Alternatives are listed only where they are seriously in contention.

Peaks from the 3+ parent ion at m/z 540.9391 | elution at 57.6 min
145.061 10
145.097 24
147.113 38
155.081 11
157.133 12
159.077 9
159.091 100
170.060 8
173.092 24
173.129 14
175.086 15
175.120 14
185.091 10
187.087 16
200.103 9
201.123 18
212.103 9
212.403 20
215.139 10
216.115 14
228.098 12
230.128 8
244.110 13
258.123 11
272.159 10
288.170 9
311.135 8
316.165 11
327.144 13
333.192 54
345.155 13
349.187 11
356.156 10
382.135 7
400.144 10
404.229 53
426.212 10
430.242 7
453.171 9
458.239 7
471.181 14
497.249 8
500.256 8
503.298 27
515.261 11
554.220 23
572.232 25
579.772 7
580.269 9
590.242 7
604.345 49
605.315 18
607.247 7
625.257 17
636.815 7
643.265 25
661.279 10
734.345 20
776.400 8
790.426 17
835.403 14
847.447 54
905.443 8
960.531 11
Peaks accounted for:
147.113,y(1) +K
333.192,y(2) +W
404.229,y(3) +A
503.298,y(4) +V
604.345,y(5) +T
790.426,y(6) +W
847.447,y(7) +G
960.531,y(8) +L
173.092,b(2) +AT
590.242,b(7)
661.279,b(8) +A
316.165,y(2)-NH3
155.081,b(2)-H2O
471.181,b(6)-H2O
572.232,b(7)-H2O
643.265,b(8)-H2O
145.097,a(2)
145.061,internal-GS
159.077,internal-GT
173.129,internal-TV-CO
201.123,internal-TV
216.115,internal-GW-CO
230.128,internal-AW-CO
244.110,internal-GW
258.123,internal-AW
272.159,internal-TVA
327.144,internal-GWT-H2O
345.155,internal-GWT
458.239,internal-LGWT
159.091,imm(W)
Leading candidate: ATDGSGTALGWTVAWK
ID confidence: very strong, 99%
PTMs: none
Monoisotopic mass: 1619.7944 Da
Cleavages seen: 10 of 15
Protein match: Streptavidin (P22629)
Residues: 89-104
Taxon: Streptomyces avidinii
Peptide ends: one end was not made by the enzyme

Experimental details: The sample was obtained from Homo sapiens. Sample details: strain: A549; material: cells; extract: streptavidin pull-down of biotinylated proteins. Peptides were generated by digestion with trypsin. Fragment spectra were generated by HCD and measured on Q Exactive HF.